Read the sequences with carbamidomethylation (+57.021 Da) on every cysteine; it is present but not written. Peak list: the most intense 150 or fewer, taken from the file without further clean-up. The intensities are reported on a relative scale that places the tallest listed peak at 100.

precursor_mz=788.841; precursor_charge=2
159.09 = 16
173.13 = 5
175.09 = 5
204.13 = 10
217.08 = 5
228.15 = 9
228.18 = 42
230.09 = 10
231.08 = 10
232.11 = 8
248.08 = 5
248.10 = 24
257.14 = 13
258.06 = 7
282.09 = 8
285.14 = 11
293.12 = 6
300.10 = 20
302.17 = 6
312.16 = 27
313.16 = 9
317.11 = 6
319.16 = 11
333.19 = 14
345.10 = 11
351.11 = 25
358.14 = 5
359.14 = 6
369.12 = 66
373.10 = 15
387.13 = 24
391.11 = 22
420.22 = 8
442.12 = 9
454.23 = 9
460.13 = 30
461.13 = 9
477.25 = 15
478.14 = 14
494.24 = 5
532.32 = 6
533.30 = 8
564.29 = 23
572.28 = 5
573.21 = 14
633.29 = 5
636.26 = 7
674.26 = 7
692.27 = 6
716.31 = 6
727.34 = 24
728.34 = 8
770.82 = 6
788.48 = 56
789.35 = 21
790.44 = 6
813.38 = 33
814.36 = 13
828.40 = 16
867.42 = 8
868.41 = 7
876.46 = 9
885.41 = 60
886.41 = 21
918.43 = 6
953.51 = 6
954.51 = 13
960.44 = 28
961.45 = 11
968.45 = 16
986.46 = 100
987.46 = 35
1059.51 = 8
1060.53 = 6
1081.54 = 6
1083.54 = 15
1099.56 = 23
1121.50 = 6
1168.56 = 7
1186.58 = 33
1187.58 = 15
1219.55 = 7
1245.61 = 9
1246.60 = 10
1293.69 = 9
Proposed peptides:
* DNQCVFPFDYSGK (90%)
Theoretical neutral mass: 1575.6664 Da | Matched intensity: 9% | Bonds covered: 7 of 12 | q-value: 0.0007 | Termini: one end was not made by the enzyme | Residues the ladder does not order: D1-Q3, F8-D9, Y10-S11, G12-K13
What each peak is: 204.13 = y2 | 358.14 = b3 | 454.23 = y4 | 716.31 = y6 | 813.38 = y7 | 960.44 = y8 | 961.45 = y8 iso1 | 1059.51 = y9 | 1219.55 = y10

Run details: The analysed material came from Equus caballus. The digestion used trypsin. Fragmentation: HCD; instrument: Q Exactive HF.